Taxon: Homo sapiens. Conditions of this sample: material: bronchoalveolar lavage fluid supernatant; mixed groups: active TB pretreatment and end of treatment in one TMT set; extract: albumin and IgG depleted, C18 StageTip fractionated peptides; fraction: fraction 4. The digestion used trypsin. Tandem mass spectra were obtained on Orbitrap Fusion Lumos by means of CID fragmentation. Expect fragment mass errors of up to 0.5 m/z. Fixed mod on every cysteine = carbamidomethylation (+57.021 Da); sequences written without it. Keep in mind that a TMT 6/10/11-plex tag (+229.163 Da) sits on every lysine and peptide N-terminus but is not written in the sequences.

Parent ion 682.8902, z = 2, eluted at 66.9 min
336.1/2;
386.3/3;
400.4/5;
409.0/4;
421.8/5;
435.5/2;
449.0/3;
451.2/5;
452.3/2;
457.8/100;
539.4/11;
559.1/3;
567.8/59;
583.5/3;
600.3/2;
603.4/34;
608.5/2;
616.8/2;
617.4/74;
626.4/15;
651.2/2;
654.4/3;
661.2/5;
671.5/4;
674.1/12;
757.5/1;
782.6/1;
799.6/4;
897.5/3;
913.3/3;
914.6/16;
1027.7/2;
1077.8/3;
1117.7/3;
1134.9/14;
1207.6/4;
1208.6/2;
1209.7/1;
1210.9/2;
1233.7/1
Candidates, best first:
  RTIAQDYGVL (99%)
Mods: only the fixed ones
Chemical formula: C58[13C]4H102N15[15N]O18
Theoretical neutral mass: 1363.7663 Da
Precursor mass error: -0.3 ppm
Matched intensity: 76%
From protein: Peroxiredoxin-1 (PRDX1, Q06830)
Protein's organism: Homo sapiens
Neutral mass: 1363.766 Da
Peptide ends: one end was not made by the enzyme
Annotation:
- 451.2: y(4)
- 386.3: b(1)
- 600.3: b(3)
- 671.5: b(4)
- 799.6: b(5)
- 914.6: b(6)
- 457.8: b(6)^2+
- 1077.8: b(7)
- 539.4: b(7)^2+
- 1134.9: b(8)
- 567.8: b(8)^2+
- 1233.7: b(9)
- 617.4: b(9)^2+
- 583.5: b(3)-NH3
- 654.4: b(4)-NH3
- 782.6: b(5)-NH3
- 897.5: b(6)-NH3
- 1117.7: b(8)-NH3
- 674.1: p-H2O^2+